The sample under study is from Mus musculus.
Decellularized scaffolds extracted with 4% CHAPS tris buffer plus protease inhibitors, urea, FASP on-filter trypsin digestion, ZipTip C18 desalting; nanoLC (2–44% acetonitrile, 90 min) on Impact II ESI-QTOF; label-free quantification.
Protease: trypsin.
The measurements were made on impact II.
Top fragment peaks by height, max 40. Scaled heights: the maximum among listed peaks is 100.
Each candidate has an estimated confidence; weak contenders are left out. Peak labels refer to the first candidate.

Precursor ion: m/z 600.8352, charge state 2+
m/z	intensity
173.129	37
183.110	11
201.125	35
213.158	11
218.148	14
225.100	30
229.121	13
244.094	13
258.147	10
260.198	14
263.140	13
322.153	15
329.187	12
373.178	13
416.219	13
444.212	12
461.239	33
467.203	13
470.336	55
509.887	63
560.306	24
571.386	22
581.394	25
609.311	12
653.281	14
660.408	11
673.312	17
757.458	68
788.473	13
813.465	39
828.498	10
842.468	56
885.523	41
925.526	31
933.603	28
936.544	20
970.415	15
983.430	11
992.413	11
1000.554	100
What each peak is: y2 (260.198) | y4 (470.336) | y5 (571.386) | y6 (757.458) | y7 (828.498) | y8 (885.523) | y9 (1000.554) | b2 (201.125) | b4 (373.178) | b5 (444.212) | b2-H2O (183.110) | a2 (173.129) | a5 (416.219) | int(LD) (229.121) | int(DGA) (244.094)
Likeliest peptide: SLDGAWTPLLK, high, 99%
Molecular formula: C56H89N13O16
Calculated monoisotopic mass: 1199.6550 Da
Precursor error: +0.7 ppm
Intensity explained: 46%
Termini: one end was not made by the enzyme